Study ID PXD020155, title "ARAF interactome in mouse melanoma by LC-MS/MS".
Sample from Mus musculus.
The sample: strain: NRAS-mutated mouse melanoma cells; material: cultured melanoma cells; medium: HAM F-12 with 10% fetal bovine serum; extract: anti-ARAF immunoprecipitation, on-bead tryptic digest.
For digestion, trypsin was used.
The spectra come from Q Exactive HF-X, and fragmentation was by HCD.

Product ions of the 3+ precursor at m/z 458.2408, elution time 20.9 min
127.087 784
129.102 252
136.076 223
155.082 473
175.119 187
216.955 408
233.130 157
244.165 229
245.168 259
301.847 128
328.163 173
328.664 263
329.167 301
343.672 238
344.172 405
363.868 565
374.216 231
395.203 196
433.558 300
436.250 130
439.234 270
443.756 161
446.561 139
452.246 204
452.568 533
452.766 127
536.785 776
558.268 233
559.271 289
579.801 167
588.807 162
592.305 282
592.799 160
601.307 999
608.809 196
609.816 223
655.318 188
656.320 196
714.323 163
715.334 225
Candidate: GPEGERPARFTR
Confidence: 0.90
Modifications: none | Matched intensity: 47% | Measured neutral mass: 1371.701 Da
Assignments: [(127.09, "a2"), (155.08, "b2"), (175.12, "y1"), (363.87, "y9 3+"), (374.22, "y6 2+"), (439.23, "y11 3+"), (443.76, "y7-NH3 2+"), (452.25, "precursor-H2O 3+"), (452.57, "precursor-NH3 3+"), (536.79, "y9-NH3 2+"), (601.31, "y10-NH3 2+"), (609.82, "y10 2+")]